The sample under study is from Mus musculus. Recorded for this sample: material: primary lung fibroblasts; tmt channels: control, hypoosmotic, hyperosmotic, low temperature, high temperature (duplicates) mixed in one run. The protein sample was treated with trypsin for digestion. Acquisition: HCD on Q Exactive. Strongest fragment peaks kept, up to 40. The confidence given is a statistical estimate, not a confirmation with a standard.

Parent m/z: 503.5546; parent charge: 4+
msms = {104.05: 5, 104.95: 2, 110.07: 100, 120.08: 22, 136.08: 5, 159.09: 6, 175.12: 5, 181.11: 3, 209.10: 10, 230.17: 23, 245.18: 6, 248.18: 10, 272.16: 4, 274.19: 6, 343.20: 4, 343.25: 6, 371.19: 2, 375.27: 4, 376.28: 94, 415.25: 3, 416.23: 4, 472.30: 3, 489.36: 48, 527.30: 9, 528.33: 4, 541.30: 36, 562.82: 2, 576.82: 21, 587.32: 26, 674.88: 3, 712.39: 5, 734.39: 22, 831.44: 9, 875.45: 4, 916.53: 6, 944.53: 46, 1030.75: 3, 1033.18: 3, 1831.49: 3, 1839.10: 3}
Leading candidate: [TMT6plex]-LEDFPIHAITGVLK[TMT6plex] (99%)
PTMs: a TMT 6/10/11-plex tag on the N-terminus and a TMT 6/10/11-plex tag on K14; Chemical formula: C89[13C]8H157N19[15N]2O24; Calculated monoisotopic mass: 2010.1919 Da; Matched intensity: 86%; Backbone bonds with an ion: 11 of 13; Protein match: Unconventional myosin-IXb (Myo9b, Q9QY06); Neutral mass: 2010.189 Da; Order not fixed by the main ion series: I9-G11
Annotated peaks: 110.07: imm(H), 120.08: imm(F), 181.11: internal-HA-CO, 209.10: internal-HA, 230.17: intact tag, 245.18: y2^2, 272.16: internal-ITG, 343.20: internal-AITG, 343.25: b1, 376.28: y1, 472.30: b2, 489.36: y2, 541.30: b7^2, 576.82: b8^2, 587.32: b3, 674.88: b10-H2O^2, 712.39: b11^2, 734.39: b4, 831.44: b5, 916.53: a6, 944.53: b6